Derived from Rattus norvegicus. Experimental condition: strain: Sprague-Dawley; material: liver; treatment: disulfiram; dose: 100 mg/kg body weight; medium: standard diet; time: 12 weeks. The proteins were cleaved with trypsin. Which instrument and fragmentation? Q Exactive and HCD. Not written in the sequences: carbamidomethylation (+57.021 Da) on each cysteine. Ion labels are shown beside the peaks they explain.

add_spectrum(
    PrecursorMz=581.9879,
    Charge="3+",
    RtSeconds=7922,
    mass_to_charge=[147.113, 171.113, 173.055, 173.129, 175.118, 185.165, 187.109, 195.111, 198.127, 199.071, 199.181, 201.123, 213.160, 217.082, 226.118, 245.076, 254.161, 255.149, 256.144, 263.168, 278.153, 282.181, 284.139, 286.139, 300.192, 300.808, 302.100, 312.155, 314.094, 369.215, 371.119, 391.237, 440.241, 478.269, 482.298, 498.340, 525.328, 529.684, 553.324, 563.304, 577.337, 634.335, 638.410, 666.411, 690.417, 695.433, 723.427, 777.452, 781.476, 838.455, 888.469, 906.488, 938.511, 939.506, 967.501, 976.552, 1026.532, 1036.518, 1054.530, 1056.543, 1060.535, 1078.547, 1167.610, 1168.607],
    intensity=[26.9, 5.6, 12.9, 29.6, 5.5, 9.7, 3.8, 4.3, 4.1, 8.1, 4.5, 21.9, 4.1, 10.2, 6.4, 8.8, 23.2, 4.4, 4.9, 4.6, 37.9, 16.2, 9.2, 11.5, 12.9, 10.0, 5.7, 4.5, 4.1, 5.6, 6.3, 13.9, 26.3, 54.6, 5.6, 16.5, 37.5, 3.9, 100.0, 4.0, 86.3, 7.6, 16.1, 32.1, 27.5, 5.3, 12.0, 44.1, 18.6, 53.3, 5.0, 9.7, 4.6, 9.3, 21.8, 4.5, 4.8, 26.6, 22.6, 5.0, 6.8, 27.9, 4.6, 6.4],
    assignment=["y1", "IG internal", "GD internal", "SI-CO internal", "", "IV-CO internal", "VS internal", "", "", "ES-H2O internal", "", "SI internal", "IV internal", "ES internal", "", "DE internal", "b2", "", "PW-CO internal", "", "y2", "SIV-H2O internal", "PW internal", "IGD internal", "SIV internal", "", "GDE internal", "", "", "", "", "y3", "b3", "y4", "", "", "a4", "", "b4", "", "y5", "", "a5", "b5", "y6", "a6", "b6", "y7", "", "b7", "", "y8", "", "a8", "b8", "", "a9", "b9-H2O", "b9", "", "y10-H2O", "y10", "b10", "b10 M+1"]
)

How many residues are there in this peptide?
Peptide length = 15 residues.

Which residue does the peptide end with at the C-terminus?
K = lysine.

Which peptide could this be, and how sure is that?
- RPWIIGDESIVSLMK (prob. 99%)

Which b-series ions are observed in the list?
b2, b3, b4, b5, b6, b7, b8, b9 and b10.

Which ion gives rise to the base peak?
mz=553.324; ion=b4; description=the first 4 residues (RPWI), charge 1+